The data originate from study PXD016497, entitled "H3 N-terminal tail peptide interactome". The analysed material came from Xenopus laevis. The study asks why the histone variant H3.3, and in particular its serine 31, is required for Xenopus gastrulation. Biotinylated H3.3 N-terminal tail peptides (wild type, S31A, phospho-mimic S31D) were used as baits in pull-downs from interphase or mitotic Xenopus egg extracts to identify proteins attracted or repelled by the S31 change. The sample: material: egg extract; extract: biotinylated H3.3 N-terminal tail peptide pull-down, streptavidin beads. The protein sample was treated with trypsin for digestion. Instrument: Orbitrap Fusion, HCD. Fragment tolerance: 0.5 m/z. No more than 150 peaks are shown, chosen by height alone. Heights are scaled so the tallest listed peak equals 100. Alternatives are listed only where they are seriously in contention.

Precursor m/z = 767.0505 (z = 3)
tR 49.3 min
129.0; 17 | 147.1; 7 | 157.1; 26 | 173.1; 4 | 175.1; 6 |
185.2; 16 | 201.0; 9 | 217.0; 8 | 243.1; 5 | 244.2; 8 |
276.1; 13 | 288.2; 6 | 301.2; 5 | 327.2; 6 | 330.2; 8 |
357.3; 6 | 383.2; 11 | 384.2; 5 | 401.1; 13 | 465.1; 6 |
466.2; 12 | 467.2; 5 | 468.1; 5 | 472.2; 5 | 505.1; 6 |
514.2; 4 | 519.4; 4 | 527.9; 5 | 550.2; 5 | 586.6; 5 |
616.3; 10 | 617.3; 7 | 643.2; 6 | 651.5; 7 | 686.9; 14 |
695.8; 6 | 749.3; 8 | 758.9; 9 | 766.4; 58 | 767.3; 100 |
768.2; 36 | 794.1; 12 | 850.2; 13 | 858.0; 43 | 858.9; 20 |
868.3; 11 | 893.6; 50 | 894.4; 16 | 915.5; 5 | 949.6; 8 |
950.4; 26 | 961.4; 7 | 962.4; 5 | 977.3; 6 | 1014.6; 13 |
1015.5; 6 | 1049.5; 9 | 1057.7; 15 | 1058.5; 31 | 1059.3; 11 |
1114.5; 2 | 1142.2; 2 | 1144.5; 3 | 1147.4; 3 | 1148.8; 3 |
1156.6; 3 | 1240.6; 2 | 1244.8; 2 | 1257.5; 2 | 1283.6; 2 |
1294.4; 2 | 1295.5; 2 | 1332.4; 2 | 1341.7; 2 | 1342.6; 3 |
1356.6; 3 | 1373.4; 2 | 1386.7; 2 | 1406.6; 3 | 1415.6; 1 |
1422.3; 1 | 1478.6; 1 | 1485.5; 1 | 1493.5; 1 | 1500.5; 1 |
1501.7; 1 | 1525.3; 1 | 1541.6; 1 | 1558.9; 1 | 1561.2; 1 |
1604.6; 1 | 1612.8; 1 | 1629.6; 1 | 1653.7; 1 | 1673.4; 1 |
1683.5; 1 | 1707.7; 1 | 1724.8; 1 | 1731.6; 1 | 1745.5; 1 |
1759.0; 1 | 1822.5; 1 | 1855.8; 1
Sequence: AISELAGATLPYEDHDGVRER (99%)
Mods: none | Bonds covered: 12 of 20 | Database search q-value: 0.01 | Source protein: NADH-ubiquinone oxidoreductase 75 kDa subunit, mitochondrial (ndufs1.L, A0A8J0TIW2) | Protein's organism: Xenopus laevis | Measured neutral mass: 2298.130 Da | Order not shown by the fragments: G7-A8, P11-D14, H15-D16, G17-E20
Fragment matches:
ion	m/z
y1	175.1
y5	616.3
y7	868.3
y11²⁺	686.9
y12	1485.5
y13²⁺	794.1
y15²⁺	858.0
y16²⁺	893.6
y17²⁺	950.4
y18²⁺	1014.6
y20²⁺	1114.5
b2	185.2
b4	401.1
b5	514.2
y10-H2O	1257.5
b4-H2O	383.2
a3	244.2
a2 or y1-H2O	157.1
y19-NH3²⁺ or y19-H2O²⁺	1049.5